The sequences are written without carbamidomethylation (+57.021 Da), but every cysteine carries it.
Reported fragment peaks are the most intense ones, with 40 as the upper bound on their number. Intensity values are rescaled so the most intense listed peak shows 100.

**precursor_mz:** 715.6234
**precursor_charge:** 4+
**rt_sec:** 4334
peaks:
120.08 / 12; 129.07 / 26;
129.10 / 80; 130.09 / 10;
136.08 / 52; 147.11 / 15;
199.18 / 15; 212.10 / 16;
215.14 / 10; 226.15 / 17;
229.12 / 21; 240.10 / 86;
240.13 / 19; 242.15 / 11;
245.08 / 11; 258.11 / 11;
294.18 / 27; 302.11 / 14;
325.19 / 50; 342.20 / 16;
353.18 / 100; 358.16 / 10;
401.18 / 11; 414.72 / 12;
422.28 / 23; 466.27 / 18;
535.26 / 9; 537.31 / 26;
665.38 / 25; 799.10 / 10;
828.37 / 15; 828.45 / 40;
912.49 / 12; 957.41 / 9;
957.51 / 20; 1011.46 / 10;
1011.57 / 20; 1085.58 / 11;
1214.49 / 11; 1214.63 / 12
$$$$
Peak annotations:
- 147.11: y_1
- 294.18: y_2
- 422.28: y_3
- 414.72: y_6 2+
- 240.10: b_2
- 353.18: b_3
- 466.27: b_4
- 129.10: y_1-H2O
- 130.09: y_1-NH3
- 212.10: a_2
- 325.19: a_3
- 226.15: int KP
- 229.12: int LD
- 242.15: int QI
- 245.08: int DE
- 258.11: int EQ
- 342.20: int ILD
- 358.16: int LDE
- 120.08: Imm-F
- 136.08: Imm-Y
Leading candidate: (-17.03)-QQILDEKPKLQVELEQEYQDKFK
Reliability: 0.90
Modified residues: cyclisation to pyroglutamate on the N-terminus; Molecular formula: C129H203N31O42; Calculated monoisotopic mass: 2858.4702 Da; Species: Homo sapiens; Measured neutral mass: 2858.464 Da

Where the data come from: Sample origin: Homo sapiens. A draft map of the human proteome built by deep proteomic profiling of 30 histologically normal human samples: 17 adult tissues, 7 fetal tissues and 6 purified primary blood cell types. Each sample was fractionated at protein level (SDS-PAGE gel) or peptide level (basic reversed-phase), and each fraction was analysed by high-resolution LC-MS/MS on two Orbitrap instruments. Sample conditions: clinical group: histologically normal; time: adult; material: frontal cortex; extract: basic reversed-phase peptide fractionation; method: basic reversed-phase fractionation, LTQ Orbitrap Elite; fraction: 21. Enzyme: trypsin. Fragmentation mode: HCD.